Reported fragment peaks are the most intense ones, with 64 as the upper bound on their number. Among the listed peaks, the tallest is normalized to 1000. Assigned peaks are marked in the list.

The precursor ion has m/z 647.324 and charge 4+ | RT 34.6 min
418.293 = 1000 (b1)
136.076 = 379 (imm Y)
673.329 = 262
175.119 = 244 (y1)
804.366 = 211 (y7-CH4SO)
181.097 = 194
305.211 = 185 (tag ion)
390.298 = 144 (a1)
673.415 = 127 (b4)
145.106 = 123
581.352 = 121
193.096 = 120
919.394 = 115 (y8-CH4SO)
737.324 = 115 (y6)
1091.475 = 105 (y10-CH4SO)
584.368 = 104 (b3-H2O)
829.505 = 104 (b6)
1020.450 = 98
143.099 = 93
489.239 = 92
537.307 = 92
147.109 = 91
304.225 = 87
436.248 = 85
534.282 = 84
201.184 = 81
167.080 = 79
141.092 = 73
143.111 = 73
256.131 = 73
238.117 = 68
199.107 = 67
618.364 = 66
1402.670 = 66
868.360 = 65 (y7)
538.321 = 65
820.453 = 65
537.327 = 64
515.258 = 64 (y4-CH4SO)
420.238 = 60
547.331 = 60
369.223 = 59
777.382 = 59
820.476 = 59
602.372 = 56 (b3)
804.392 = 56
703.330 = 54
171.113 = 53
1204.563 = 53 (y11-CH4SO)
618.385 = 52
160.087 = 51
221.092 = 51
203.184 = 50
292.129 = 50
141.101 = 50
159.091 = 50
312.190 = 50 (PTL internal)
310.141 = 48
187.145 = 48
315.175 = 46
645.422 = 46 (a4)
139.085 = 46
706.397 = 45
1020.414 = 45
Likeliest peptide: [iTRAQ8plex]-IPSAVGYQPTLATDMGTM[Oxidation]QER - probable, 85%; or [iTRAQ8plex]-IPSAVGYQPTLATDM[Oxidation]GTMQER - outside chance, 5%
Localization is not certain.
Mods: an iTRAQ 8-plex tag on the N-terminus and oxidation on M18 | Elemental formula: C103[13C]7H180N29[15N]O37S2 | Calculated monoisotopic mass: 2585.2772 Da | Intensity explained: 48% | Backbone bonds with an ion: 7 of 20 | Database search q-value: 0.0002 | From protein: ATP synthase F(1) complex catalytic subunit beta, mitochondrial (Atp5f1b, P56480)

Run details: Species sampled: Mus musculus. Experimental condition: material: cultured fibroblast cells; time: 24 h treatment; medium: DMEM with 10% fetal bovine serum; mixed in run: normal NIH-3T3 and Ras-transformed NIH-3T3 cells treated with vehicle (DMSO), geldanamycin, PU-H71 or pochoxime A. The digest was prepared with trypsin. Which instrument? TripleTOF 5600.